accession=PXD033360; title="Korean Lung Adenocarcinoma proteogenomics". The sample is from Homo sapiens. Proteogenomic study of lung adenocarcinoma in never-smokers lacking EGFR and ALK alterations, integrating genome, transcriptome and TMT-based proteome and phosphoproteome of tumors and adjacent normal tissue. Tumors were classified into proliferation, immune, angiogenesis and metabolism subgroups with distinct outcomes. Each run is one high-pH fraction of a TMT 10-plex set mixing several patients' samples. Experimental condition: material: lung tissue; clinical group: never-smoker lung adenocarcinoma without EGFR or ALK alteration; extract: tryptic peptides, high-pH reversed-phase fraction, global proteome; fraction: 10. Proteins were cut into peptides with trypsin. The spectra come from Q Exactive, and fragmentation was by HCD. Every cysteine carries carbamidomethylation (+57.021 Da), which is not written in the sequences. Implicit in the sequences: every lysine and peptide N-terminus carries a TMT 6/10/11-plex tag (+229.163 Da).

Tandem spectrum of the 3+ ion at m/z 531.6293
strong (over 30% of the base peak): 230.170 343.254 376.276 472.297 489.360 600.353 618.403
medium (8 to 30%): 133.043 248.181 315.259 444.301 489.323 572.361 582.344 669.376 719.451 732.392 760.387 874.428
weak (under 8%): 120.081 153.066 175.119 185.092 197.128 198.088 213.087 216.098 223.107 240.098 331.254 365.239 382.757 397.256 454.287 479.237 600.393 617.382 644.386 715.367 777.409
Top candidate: LEQCNTELK
Match confidence: 99%
Calculated mass: 1591.8645 Da | Mass error: +1.0 ppm | Explained intensity: 82% | Backbone bonds with an ion: 8 of 8 | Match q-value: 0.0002 | Taxon: Homo sapiens
Fragment assignments: {"133.043": "C(cam) immonium", "198.088": "int NT-H2O", "216.098": "int NT", "230.170": "cleaved tag", "315.259": "a1+", "343.254": "b1+", "376.276": "y1+", "444.301": "a2+", "454.287": "b2-H2O+", "472.297": "b2+", "489.360": "y2+", "572.361": "a3+", "582.344": "b3-H2O+", "600.353": "b3+", "600.393": "y3-H2O+", "618.403": "y3+", "719.451": "y4+", "732.392": "a4+", "760.387": "b4+", "874.428": "b5+"}